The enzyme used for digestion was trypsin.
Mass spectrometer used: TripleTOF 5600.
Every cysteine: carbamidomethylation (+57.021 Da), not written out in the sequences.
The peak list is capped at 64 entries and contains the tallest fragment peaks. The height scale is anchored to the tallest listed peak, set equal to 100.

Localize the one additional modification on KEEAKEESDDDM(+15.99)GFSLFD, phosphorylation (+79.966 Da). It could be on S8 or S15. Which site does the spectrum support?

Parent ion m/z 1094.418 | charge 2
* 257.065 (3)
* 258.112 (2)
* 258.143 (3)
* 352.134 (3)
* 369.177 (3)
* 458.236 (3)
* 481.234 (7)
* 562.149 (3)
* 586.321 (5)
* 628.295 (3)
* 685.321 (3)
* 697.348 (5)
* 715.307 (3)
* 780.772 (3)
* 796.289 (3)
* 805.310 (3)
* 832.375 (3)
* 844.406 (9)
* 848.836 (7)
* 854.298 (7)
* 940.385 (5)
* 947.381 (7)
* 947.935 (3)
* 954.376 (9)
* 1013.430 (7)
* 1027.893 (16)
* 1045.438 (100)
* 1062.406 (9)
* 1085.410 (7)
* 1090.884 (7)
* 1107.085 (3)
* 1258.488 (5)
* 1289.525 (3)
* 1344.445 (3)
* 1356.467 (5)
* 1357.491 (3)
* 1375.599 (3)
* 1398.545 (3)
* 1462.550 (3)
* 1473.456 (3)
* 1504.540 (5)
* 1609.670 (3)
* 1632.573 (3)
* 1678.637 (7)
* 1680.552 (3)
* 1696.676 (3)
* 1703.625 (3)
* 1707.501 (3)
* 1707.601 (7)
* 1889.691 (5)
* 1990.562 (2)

KEEAKEES(+79.97)DDDM(+15.99)GFSLFD, modified at S8. The fragment evidence, y4 at 481.234, y9 at 1062.406 and b14 at 1707.601, agrees with S8 but not with S15.

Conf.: 99%
Annotated peaks: 258.143: b2, 352.134: int M(+15.99)GF, 369.177: b3-H2O, 481.234: y4, 586.321: b5, 628.295: y5, 685.321: y6, 697.348: b6-H2O, 780.772: b13++, 805.310: b14-H3PO4++, 844.406: b7, 848.836: b15-H3PO4++, 854.298: b14++, 947.381: y8, 954.376: b16++, 1027.893: b17++, 1045.438: p-H3PO4++, 1062.406: y9, 1085.410: p-H2O++, 1258.488: b11-H3PO4, 1344.445: y11, 1356.467: b11, 1462.550: b13-H3PO4, 1473.456: y12, 1504.540: y13-H3PO4, 1696.676: b15-H3PO4, 1707.601: b14, 1889.691: b16-H2O